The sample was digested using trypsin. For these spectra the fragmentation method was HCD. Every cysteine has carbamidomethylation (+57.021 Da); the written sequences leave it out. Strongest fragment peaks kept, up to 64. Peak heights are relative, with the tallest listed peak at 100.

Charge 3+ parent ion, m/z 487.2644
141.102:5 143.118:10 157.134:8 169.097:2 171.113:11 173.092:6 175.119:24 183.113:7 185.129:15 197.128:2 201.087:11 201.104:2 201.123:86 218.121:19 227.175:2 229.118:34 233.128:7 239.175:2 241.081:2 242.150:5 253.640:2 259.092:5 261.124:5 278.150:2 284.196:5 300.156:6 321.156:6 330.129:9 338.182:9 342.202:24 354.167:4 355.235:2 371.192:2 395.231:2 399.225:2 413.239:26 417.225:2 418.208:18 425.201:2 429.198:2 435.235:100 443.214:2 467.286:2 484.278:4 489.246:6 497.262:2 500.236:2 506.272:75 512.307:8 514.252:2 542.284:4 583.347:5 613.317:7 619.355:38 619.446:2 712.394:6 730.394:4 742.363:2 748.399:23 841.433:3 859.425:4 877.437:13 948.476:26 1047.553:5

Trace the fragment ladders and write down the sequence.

Precursor m/z 487.2644 at 3+ works out to 1458.771 Da neutral mass.

The y ladder begins at 19.018 (water plus a proton) and is read from the C-terminus:
y1 175.119: +156.101 = R
y2 338.182: +163.063 = Y
y3 435.235: +97.053 = P
y4 506.272: +71.037 = A
y5 619.355: +113.083 = L/I
y6 748.399: +129.044 = E
y7 877.437: +129.038 = E
y8 948.476: +71.039 = A
y9 1047.553: +99.077 = V
MH+ exceeds the last y ion by 412.23, corresponding to a gap that this step does not resolve

b series, read from the N-terminus, starting from a proton (1.007):
b2 229.118: +228.111 = a mass that would fit D + L/I, or E + V, or M + P
b3 342.202: +113.084 = L/I
b4 413.239: +71.037 = A
b5 512.307: +99.068 = V
b6 583.347: +71.040 = A
b7 712.394: +129.047 = E
b8 841.433: +129.039 = E

That gives [228.111 Da]LAVAEELAPYR; these steps do not settle the rest. I and L are not distinguished.

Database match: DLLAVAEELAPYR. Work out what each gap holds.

228.111: DL, 228.111 by calculation
Its calculated mass is 1458.772 Da, and the precursor gives 1458.771.

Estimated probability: 99%
Fragment ions:
int. AP-CO 141.102
int. AV-CO 143.118
int. LA-CO 157.134
int. AP 169.097
int. AV 171.113
int. AE-CO 173.092
y(1) 175.119
int. LA 185.129
int. AE 201.087
a(2) 201.123
y(3)++ 218.121
int. LL 227.175
b(2) 229.118
int. PY-CO 233.128
int. EE-H2O 241.081
int. AVA 242.150
y(4)++ 253.640
int. EE 259.092
int. PY 261.124
int. LAV 284.196
int. VAE 300.156
y(2)-NH3 321.156
int. AEE 330.129
y(2) 338.182
b(3) 342.202
int. LAVA 355.235
int. AVAE 371.192
b(4)-H2O 395.231
b(4) 413.239
y(3)-H2O 417.225
y(3)-NH3 418.208
int. VAEE 429.198
y(3) 435.235
int. AEEL 443.214
y(4)-NH3 489.246
y(4) 506.272
b(5) 512.307
b(6) 583.347
y(5) 619.355
b(7) 712.394
y(6)-H2O 730.394
y(6) 748.399
b(8) 841.433
y(7)-H2O 859.425
y(7) 877.437
y(8) 948.476
y(9) 1047.553